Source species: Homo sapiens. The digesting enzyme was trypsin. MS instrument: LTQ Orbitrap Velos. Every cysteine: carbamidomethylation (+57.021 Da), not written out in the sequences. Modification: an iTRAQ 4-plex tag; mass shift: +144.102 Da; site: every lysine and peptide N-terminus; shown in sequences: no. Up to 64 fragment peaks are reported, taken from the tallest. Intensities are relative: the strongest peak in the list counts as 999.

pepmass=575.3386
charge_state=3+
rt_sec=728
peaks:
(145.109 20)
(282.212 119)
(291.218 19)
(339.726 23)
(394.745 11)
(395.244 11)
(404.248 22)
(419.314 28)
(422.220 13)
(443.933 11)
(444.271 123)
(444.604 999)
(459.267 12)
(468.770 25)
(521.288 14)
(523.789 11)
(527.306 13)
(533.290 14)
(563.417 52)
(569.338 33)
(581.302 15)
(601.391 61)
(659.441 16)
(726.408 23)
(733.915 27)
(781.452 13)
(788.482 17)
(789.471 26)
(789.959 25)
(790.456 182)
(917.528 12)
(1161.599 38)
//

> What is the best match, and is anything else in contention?
* LKEEEEDKK (prob. 99%)

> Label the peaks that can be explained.
145.109,tag ion
282.212,y2^2+
291.218,y1
339.726,y3^2+
394.745,b4^2+
395.244,y4-H2O^2+
404.248,y4^2+
459.267,b5^2+
468.770,y5^2+
523.789,b6^2+
533.290,y6^2+
563.417,y2
569.338,prec-H2O^3+
581.302,b7^2+
659.441,b3
733.915,y8^2+
788.482,b4
789.471,y4-H2O
790.456,y4-NH3
917.528,b5
1161.599,b7

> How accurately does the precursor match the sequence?
Since the calculated m/z is 575.3356, the error works out to +5.1 ppm.